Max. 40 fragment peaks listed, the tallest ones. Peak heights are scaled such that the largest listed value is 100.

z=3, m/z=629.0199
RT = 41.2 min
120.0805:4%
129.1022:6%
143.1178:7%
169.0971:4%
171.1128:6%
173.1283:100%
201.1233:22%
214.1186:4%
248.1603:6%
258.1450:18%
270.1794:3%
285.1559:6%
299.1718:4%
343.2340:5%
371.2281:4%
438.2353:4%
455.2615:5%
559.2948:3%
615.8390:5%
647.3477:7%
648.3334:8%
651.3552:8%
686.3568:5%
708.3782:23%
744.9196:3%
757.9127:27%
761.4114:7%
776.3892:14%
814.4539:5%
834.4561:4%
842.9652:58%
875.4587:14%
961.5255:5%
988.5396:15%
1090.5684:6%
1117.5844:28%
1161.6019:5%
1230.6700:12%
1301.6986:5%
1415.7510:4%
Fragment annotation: 248.1603 [y2], 647.3477 [y5], 776.3892 [y6], 875.4587 [y7], 438.2353 [y7 2+], 988.5396 [y8], 1117.5844 [y9], 559.2948 [y9 2+], 1230.6700 [y10], 615.8390 [y10 2+], 1301.6986 [y11], 651.3552 [y11 2+], 1415.7510 [y12], 708.3782 [y12 2+], 757.9127 [y13 2+], 814.4539 [y14 2+], 842.9652 [y15 2+], 201.1233 [b2], 258.1450 [b3], 371.2281 [b4], 129.1022 [y1-H2O], 834.4561 [y15-NH3 2+], 173.1283 [a2], 343.2340 [a4], 143.1178 [int LG-CO], 171.1128 [int LG], 214.1186 [int VN], 270.1794 [int GLV], 285.1559 [int VNA], 299.1718 [int NAI]
Rank 1: SLGLVNAIELVENRETK
Est. probability: 0.99
Also possible: none in contention
Modifications: none | Molecular formula: C81H141N23O28 | Mass error: +3.3 ppm | Cleavages seen: 12 of 16 | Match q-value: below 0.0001 | From protein: Adenosylmethionine-8-amino-7-oxononanoate aminotransferase (bioA, B2UNW1) | Location: 373-389 | Organism: Akkermansia muciniphila

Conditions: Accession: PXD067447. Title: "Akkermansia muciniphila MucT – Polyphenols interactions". The sample analysed here came from Akkermansia muciniphila ATCC BAA-835. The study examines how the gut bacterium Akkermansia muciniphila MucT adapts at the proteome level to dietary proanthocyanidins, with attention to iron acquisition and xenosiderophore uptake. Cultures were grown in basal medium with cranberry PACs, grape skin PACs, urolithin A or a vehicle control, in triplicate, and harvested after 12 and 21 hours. Sample conditions: strain: MucT (ATCC BAA-835); material: cells; medium: basal medium; treatment: vehicle control; time: 21 h. The proteins had been digested by trypsin. The fragmentation method was HCD, and the measurements were made on Orbitrap Exploris 480.